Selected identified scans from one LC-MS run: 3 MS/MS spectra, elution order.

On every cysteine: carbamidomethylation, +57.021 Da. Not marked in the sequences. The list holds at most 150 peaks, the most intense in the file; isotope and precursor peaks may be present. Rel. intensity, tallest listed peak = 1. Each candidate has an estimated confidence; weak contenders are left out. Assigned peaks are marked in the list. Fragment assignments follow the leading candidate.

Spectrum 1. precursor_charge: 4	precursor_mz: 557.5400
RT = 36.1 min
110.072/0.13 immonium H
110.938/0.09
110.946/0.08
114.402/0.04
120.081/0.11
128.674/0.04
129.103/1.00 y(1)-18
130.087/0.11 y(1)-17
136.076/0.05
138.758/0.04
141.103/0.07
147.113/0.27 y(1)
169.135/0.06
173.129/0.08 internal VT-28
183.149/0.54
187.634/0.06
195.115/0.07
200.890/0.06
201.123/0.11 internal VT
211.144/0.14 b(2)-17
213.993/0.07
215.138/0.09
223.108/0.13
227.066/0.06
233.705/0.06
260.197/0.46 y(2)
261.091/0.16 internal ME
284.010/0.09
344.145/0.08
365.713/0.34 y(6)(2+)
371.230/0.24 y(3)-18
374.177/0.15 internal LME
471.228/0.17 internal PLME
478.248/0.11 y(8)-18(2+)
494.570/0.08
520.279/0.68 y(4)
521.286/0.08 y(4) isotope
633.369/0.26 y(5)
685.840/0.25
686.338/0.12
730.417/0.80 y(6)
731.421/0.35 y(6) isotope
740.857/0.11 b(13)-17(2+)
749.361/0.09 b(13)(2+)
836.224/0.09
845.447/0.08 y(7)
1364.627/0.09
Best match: KVTEESDKHTVQDPLMELK - high, 90%
Monoisotopic mass: 2226.1202 Da
Error: +4.8 ppm
Measured neutral mass: 2226.131 Da

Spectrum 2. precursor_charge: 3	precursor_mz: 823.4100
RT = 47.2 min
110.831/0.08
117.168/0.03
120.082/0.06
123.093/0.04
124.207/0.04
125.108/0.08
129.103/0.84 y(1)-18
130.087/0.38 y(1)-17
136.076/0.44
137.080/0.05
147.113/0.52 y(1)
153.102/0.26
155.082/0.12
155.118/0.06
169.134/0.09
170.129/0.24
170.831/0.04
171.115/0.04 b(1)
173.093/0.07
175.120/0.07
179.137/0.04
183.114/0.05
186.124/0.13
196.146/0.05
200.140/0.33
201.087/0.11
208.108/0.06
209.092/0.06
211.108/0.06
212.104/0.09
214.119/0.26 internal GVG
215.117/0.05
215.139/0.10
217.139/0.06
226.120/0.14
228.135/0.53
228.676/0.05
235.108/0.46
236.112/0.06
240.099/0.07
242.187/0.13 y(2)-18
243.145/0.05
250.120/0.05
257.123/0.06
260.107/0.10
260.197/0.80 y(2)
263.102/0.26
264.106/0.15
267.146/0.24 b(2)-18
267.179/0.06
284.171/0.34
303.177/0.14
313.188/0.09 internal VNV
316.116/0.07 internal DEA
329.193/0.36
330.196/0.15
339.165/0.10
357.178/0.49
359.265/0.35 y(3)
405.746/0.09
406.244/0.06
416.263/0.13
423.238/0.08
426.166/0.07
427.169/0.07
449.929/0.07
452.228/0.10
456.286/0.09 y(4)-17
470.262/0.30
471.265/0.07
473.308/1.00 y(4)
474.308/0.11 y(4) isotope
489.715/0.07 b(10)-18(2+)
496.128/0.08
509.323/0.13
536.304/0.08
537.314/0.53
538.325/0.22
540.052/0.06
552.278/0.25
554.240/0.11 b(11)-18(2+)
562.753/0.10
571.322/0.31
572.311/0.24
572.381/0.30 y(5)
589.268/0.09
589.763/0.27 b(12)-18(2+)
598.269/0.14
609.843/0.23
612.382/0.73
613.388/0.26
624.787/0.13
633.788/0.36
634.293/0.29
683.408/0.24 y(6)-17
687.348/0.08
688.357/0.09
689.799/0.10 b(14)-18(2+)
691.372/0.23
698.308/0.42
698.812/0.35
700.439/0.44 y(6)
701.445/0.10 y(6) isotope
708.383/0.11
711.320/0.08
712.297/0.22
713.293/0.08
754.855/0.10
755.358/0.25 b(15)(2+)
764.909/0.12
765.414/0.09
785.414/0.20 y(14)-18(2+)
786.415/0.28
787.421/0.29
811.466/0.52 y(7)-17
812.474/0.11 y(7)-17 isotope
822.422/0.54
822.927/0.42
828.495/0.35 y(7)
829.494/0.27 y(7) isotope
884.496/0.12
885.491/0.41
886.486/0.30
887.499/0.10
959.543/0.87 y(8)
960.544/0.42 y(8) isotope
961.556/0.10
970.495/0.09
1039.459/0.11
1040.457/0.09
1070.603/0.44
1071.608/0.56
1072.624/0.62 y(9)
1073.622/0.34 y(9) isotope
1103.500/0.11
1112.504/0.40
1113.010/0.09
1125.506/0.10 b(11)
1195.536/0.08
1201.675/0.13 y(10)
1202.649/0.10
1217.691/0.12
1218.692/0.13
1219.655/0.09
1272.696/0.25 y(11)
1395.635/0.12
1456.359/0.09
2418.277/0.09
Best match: (+42.01)-KNPGVGNGDDEAAELMQQVNVLK - very high, 99%
Monoisotopic mass: 2467.2013 Da
Error: +2.8 ppm
Measured neutral mass: 2467.208 Da

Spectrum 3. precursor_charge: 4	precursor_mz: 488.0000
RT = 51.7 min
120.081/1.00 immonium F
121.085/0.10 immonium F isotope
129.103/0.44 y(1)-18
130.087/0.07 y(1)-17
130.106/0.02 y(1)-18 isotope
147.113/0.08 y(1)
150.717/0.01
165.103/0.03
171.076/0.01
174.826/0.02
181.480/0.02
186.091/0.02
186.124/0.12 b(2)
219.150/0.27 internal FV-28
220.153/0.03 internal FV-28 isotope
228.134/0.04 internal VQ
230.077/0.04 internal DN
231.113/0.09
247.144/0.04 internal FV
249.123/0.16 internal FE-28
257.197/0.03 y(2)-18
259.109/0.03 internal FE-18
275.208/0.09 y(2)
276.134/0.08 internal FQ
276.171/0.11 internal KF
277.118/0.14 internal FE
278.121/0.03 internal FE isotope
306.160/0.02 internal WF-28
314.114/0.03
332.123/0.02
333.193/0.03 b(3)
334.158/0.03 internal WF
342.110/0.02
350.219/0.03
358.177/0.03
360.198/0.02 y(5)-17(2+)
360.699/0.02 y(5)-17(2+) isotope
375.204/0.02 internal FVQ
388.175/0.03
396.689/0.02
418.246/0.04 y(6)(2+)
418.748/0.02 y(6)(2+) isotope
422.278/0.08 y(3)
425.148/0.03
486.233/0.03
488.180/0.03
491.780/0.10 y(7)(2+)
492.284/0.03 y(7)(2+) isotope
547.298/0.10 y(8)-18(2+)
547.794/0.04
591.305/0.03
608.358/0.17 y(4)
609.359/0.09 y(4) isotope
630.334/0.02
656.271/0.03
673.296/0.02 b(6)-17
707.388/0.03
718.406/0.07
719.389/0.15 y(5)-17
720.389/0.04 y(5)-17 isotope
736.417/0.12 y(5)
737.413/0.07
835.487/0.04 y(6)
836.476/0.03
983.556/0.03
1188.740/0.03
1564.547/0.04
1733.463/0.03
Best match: GKFQDNFEFVQWFKK picked at isotope +1 - high, 90%
Monoisotopic mass: 1946.9679 Da
Measured neutral mass: 1947.971 Da (M+1 peak)

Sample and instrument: Sample species: Homo sapiens. Digest: trypsin. Fragmentation was carried out by HCD.